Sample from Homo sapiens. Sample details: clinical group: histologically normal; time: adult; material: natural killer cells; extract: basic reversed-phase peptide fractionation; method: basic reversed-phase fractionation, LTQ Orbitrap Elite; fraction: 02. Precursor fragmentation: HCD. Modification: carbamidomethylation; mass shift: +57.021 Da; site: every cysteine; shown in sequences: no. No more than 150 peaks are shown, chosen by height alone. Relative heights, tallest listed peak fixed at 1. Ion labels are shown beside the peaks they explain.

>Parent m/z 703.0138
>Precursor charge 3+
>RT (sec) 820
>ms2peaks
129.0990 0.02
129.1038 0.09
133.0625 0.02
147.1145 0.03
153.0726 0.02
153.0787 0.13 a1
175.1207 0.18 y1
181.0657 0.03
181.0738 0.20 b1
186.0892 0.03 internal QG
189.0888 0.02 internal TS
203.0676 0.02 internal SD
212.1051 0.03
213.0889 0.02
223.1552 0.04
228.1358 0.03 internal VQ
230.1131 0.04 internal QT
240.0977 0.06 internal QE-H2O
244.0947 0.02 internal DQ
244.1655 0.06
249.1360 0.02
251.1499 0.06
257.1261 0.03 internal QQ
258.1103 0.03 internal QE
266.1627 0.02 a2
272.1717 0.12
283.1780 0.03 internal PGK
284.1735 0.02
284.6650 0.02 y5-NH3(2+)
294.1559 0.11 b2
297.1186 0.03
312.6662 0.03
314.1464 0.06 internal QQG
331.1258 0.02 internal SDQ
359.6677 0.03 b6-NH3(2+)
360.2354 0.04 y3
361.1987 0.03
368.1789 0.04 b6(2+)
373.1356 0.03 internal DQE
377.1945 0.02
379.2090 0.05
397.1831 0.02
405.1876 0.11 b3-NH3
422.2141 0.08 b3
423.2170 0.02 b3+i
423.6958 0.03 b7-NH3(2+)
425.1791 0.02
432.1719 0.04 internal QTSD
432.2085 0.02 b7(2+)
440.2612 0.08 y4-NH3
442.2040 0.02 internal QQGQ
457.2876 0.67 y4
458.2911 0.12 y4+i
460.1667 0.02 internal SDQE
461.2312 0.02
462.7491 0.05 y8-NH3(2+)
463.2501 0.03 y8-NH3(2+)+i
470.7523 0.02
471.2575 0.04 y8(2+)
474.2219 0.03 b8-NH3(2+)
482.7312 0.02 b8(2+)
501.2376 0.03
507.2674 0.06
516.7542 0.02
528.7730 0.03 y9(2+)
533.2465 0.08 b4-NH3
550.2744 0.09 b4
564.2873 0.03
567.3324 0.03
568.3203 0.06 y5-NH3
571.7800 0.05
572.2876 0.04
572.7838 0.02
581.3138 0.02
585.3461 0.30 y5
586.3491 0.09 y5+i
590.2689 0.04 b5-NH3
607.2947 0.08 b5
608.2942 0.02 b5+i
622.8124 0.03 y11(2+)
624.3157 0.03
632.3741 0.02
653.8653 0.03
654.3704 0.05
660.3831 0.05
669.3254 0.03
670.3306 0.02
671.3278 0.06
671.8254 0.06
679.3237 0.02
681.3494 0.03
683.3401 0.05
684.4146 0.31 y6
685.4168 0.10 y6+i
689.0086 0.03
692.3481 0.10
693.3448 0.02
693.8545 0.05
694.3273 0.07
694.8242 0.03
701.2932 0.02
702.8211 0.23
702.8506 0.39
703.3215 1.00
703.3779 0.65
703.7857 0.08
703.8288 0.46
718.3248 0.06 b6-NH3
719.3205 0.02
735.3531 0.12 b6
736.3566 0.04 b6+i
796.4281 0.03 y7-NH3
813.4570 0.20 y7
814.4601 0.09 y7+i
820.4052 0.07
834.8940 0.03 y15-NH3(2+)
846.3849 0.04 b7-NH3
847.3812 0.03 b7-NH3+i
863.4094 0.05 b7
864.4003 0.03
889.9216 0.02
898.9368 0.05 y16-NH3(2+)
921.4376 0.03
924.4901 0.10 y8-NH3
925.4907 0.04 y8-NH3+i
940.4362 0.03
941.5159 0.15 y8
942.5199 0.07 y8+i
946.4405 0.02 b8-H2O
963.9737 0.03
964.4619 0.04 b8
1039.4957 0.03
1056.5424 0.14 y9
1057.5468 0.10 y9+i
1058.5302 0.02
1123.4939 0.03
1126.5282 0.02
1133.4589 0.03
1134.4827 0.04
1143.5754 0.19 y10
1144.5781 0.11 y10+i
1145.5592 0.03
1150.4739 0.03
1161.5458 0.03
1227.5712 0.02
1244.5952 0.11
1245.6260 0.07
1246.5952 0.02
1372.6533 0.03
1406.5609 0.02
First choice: [+43.0058]-HLQQGQQTSDQEVQPGKR, 99%
Mods: carbamylation on the N-terminus; Error: -0.3 ppm; Species: Homo sapiens; Neutral mass: 2106.020 Da